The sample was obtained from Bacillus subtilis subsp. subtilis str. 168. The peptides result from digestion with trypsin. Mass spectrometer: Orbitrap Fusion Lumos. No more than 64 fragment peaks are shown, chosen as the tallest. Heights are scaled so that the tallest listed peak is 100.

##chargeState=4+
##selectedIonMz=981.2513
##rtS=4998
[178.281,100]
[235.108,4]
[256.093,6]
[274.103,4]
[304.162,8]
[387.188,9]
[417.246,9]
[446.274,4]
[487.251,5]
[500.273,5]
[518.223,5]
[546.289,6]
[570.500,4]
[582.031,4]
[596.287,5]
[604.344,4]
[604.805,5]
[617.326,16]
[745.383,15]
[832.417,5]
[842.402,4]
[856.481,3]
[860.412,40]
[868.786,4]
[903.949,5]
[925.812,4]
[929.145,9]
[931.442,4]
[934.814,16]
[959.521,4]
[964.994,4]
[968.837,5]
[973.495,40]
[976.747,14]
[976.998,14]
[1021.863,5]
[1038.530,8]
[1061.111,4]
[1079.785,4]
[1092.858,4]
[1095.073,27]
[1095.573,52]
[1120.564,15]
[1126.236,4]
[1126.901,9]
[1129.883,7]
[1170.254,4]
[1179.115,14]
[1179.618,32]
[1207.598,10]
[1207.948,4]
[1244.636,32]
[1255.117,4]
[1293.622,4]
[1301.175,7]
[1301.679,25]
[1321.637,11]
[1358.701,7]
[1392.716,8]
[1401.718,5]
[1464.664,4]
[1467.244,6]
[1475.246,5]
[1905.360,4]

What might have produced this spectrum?
DSALIVQAIHQENVTTAHFIPAMLNSFLDQAEIER (high)

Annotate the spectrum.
[(304.16, "y2"), (417.25, "y3"), (546.29, "y4"), (617.33, "y5"), (745.38, "y6"), (860.41, "y7"), (973.50, "y8"), (487.25, "y8++"), (1120.56, "y9"), (1207.60, "y10"), (1321.64, "y11"), (274.10, "b3"), (387.19, "b4"), (500.27, "b5"), (964.99, "b18++"), (1038.53, "b19++"), (1095.07, "b20++"), (1179.12, "b22++"), (1244.64, "b23++"), (1301.18, "b24++"), (1401.72, "b26++"), (934.81, "b26+++"), (1475.25, "b27++"), (1126.24, "b31+++"), (842.40, "y7-H2O"), (256.09, "b3-H2O"), (1392.72, "b26-H2O++"), (976.75, "parent-H2O++++"), (977.00, "parent-NH3++++"), (235.11, "internal-SF"), (1095.57, "b20++ isotope"), (1179.62, "b22++ isotope")]